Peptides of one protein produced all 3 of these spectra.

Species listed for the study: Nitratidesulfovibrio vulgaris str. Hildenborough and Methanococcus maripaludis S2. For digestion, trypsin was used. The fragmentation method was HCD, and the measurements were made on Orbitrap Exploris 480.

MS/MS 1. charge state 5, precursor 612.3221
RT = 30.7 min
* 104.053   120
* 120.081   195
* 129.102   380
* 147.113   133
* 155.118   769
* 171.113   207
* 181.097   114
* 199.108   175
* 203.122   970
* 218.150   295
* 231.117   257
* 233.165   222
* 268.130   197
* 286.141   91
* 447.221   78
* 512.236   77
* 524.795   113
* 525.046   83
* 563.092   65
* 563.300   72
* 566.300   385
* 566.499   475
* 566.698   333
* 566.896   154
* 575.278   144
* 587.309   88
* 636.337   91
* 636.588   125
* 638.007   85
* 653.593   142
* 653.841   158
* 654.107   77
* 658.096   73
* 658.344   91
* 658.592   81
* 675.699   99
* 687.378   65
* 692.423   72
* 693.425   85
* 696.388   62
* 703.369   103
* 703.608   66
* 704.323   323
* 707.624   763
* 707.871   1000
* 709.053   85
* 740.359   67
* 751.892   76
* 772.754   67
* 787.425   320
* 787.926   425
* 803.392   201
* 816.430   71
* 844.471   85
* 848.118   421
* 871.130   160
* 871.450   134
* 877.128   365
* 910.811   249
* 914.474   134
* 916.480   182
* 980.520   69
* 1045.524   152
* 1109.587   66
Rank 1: VMPTSPEVEKESLKESLKELVEQNDAK
Estimated confidence: very strong, 99%
Explained peaks:
a2+	203.122
y25^5 M+1	566.499
y22+++	848.118
y25^5	566.300
y1-H2O+	129.102
y23+++	877.128
y25^5 M+2	566.698
y6+	704.323
y2+	218.150
b2+	231.117
y24+++	910.811
y7+	803.392
int. PTS-H2O	268.130
y8+	916.480
b23+++	871.130
y25^5 M+3	566.896
y9+	1045.524
y5+	575.278
y1+	147.113
Imm-M	104.053
int. PTS	286.141
y10++	587.309
y4+	447.221
int. PTSPE	512.236
y13++	751.892
y17++	980.520
y20+++	772.754
y12++	687.378

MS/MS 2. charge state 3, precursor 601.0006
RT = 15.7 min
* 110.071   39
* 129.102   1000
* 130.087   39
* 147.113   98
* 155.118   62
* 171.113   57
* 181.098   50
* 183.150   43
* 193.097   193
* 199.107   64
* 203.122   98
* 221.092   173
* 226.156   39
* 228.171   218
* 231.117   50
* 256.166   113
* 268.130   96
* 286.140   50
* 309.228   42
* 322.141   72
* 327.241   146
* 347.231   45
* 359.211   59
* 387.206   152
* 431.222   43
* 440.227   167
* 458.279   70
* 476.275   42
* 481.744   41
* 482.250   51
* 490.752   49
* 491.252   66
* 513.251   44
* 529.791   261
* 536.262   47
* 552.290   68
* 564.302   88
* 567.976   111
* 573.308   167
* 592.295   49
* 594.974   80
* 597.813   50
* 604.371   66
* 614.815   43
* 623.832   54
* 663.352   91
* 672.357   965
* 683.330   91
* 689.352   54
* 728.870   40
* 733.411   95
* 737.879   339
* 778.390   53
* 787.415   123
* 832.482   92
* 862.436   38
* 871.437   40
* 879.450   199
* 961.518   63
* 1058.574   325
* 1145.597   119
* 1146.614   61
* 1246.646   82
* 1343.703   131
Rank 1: VKVMPTSPEVEKESLK
Estimated confidence: very strong, 99%
Explained peaks:
y1-H2O+	129.102
y12++	672.357
y13++	737.879
y9+	1058.574
y9++	529.791
b2+	228.171
y10++	573.308
b3+	327.241
y12+	1343.703
y14++	787.415
y10+	1145.597
y15+++	567.976
int. VM-CO	203.122
y1+	147.113
int. PTS-H2O	268.130
y6+	733.411
y7+	832.482
b12++	663.352
y10-H2O++	564.302
y11+	1246.646
b4+	458.279
y5+	604.371
int. PT	199.107
y8+	961.518
b3-H2O++	155.118
int. KVM	359.211
int. PT-CO	171.113
y11++	623.832
int. VM	231.117
int. PT-H2O	181.098
int. PTS	286.140
y3+	347.231
y11-H2O++	614.815
b3-H2O+	309.228
y4+	476.275
y13-H2O++	728.870
y1-NH3+	130.087

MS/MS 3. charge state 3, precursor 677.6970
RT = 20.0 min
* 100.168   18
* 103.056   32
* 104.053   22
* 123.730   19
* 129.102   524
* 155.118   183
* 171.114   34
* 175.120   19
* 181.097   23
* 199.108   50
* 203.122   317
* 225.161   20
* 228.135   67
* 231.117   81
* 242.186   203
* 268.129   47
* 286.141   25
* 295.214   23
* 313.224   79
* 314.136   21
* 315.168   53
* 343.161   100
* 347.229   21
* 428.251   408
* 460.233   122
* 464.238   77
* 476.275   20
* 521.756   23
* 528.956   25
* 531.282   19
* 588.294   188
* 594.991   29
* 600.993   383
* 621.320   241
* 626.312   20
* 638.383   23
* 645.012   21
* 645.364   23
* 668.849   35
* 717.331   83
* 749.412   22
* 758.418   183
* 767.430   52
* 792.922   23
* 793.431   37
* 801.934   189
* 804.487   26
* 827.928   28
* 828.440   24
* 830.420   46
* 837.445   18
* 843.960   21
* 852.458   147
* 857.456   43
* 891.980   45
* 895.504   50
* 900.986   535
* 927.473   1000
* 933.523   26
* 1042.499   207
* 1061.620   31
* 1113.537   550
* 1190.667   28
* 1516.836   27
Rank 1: VMPTSPEVEKESLKESLK
Estimated confidence: very strong, 99%
Explained peaks:
y16++	900.986
y1-H2O+	129.102
y16+++	600.993
a2+	203.122
y14++	801.934
y13++	758.418
y15++	852.458
b2+	231.117
int. PTS-H2O	268.129
y16-H2O++	891.980
y14-H2O++ M+1	793.431
y9+	1061.620
y10+	1190.667
y8+	933.523
y7+	804.487
int. PTS	286.141
y11++	645.364
y14-H2O++	792.922
y13-H2O++	749.412
Imm-M	104.053
int. SPE	314.136
y3+	347.229
y4+	476.275
Another precursor seems to contribute: LKADPLEGAPMGR [z=2] - y1+ 175.120, b2+ 242.186, b3+ 313.224, b4+ 428.251, y4+ 460.233, y6+ 588.294, y7+ 717.331, b7+ 767.430, y8+ 830.420, y9+ 927.473, y10+ 1042.499, y11+ 1113.537

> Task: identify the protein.
Elongation factor 1-beta (ef1b, Q6LXF0, Methanococcus maripaludis).

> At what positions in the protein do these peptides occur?
VKVMPTSPEVEKESLK (8-23), VMPTSPEVEKESLKESLK (10-27), VMPTSPEVEKESLKESLKELVEQNDAK (10-36).

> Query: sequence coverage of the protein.
That is 29 of 89 residues, so 33%.